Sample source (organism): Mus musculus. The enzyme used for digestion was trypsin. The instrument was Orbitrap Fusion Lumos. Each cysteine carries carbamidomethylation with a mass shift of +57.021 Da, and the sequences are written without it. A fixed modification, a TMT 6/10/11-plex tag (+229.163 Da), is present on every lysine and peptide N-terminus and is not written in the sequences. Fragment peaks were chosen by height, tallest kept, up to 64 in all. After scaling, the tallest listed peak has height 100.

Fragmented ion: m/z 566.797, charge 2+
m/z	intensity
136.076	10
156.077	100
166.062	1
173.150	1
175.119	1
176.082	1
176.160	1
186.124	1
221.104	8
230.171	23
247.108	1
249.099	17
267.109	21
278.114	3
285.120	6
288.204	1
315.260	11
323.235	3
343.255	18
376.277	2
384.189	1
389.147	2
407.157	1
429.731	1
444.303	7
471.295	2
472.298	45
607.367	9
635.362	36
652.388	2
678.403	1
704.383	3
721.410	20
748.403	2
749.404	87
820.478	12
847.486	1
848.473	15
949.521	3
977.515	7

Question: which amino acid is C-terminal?
H = histidine.

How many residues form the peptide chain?
Residue count: 7.

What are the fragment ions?
156.077 y1 | 749.404 b4 | 472.298 b2 | 635.362 b3 | 230.171 whole tag | 267.109 y2-H2O | 721.410 a4 | 343.255 b1 | 848.473 b5 | 820.478 a5 | 315.260 a1 | 136.076 imm. Y | 607.367 a3 | 444.303 a2 | 977.515 b6 | 285.120 y2 | 949.521 a6 | 278.114 int YN | 389.147 int EYN-H2O | 407.157 int EYN | 384.189 y3

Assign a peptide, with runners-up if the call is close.
IEYNVEH (99%)

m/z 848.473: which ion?
Ion b5 is the peak at m/z 848.473: the first 5 residues (IEYNV), charge 1+.

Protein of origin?
Syntaxin-1A (Stx1a, O35526), residues 233 to 239; the same sequence is also encoded elsewhere (other genes: 1).

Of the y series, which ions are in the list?
y1, y2 and y3.